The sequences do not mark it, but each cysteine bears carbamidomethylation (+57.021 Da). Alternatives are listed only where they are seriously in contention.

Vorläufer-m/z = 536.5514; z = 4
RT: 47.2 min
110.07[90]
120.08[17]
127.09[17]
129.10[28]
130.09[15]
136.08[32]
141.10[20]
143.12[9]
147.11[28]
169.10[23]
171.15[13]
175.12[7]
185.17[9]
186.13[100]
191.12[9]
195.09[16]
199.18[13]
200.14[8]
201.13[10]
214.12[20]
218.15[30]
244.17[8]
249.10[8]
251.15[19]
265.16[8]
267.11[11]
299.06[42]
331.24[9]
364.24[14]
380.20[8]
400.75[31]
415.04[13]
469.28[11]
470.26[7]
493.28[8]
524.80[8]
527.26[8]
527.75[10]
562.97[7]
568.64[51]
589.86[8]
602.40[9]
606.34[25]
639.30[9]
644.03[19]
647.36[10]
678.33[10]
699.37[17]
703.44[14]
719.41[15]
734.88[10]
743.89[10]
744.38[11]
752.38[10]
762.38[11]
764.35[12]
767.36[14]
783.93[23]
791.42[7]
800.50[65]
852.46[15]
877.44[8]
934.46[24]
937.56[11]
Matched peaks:
* 147.11 = y1 +K
* 218.15 = y2 +A
* 331.24 = y3 +I
* 703.44 = y7
* 800.50 = y8 +P
* 400.75 = y8^2
* 937.56 = y9 +H
* 469.28 = y9^2
* 589.86 = y11^2 +IQ
* 719.41 = y13^2 +MQ
* 783.93 = y14^2 +E
* 852.46 = y15^2 +H
* 568.64 = y15^3
* 606.34 = y16^3 +L
* 644.03 = y17^3 +L
* 214.12 = b2 +NV
* 129.10 = y1-18
* 130.09 = y1-17
* 200.14 = y2-18
* 201.13 = y2-17
* 524.80 = y10-17^2
* 186.13 = a2
* 249.10 = int HE-18
* 251.15 = int LH
* 267.11 = int HE
* 364.24 = int LLH
* 380.20 = int LHE
* 470.26 = int PTASL
* 493.28 = int LLHE
* 110.07 = H immonium
What it could be:
1) NVLLHEMQIQHPTASLIAK: secure
Modified residues: none; Elemental formula: C95H159N27O27S; Calculated monoisotopic mass: 2142.1619 Da; Error: +6.8 ppm; Backbone bonds with an ion: 12 of 18; Protein match: T-complex protein 1 subunit zeta (CCT6A, P40227); Residues: 61-79; Species: Homo sapiens; Neutral mass: 2142.176 Da; Order not shown by the fragments: N1-V2, M7-Q8, I9-Q10, T13-L16

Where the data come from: Biological source: Homo sapiens. Ions fragmented via HCD.